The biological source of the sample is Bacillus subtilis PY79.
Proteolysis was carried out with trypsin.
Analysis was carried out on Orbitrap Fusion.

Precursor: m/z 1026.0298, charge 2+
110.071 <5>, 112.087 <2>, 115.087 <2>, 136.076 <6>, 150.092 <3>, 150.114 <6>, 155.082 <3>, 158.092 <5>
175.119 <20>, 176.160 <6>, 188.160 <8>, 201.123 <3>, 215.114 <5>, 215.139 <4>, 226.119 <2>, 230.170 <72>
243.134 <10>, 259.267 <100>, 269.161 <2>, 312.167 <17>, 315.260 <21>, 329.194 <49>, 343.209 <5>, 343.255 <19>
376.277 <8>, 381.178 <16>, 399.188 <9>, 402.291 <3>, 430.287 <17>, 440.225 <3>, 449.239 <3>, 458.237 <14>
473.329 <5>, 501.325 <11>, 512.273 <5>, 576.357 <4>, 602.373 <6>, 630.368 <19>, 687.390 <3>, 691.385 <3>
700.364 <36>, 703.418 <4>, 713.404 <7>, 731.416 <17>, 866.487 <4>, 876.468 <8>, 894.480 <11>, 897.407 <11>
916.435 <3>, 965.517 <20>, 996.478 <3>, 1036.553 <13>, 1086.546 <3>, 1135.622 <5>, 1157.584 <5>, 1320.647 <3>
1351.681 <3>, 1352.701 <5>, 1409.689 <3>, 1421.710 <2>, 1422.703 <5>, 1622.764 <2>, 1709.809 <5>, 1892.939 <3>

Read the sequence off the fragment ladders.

The neutral mass of the precursor (m/z 1026.0298, 2+) is 2050.045 Da.

Starting from water plus a proton (19.018), the y series reads from the C-terminus:
y1 175.119: +156.101 = R
y3 329.194: +154.075 = possibly G + P (order not shown)
y4 458.237: +129.043 = E
y6 700.364: +242.127 = possibly E + L/I (order not shown)
y8 916.435: +216.071 = possibly D + T, or E + S (order not shown)
y10 1086.546: +170.111 = possibly A + V, or G + L/I (order not shown)
y11 1157.584: +71.038 = A
y12 1320.647: +163.063 = Y
From: last y ion; to: whole peptide (MH+); difference: 730.41 = an unassigned stretch

In the b series, reading runs from the N-terminus and begins at a proton (1.007):
b1 343.255: +342.248 = L/I with the terminal +229.16
b2 430.287: +87.032 = S
b3 501.325: +71.038 = A
b4 630.368: +129.043 = E
b5 731.416: +101.048 = T
b6 894.480: +163.064 = Y
b7 965.517: +71.037 = A
b8 1036.553: +71.036 = A
b9 1135.622: +99.069 = V

Putting the steps together: (tmt)-LSAETYAAV[gap 216.071][gap 242.127]E[gap 154.075]R. This is not a full sequence. L stands for leucine or isoleucine, which have the same mass.

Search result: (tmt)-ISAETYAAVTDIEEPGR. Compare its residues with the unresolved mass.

- TD: calculated 216.075, observed 216.071
- IE: calculated 242.127, observed 242.127
- PG: calculated 154.074, observed 154.075
Its calculated mass is 2050.042 Da, and the precursor gives 2050.045.

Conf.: 0.99
Peak identities:
mz,ion
112.087,immonium R-NH3
136.076,immonium Y
155.082,internal PG
158.092,y1-NH3
175.119,y1
201.123,internal VT
215.114,y2-NH3
215.139,internal IE-CO
230.170,intact tag
243.134,internal IE
312.167,y3-NH3
315.260,a1
329.194,y3
343.255,b1
402.291,a2
430.287,b2
440.225,y4-H2O
458.237,y4
473.329,a3
501.325,b3
602.373,a4
630.368,b4
700.364,y6
703.418,a5
713.404,b5-H2O
731.416,b5
866.487,a6
876.468,b6-H2O
894.480,b6
916.435,y8
965.517,b7
1036.553,b8
1086.546,y10
1135.622,b9
1157.584,y11
1320.647,y12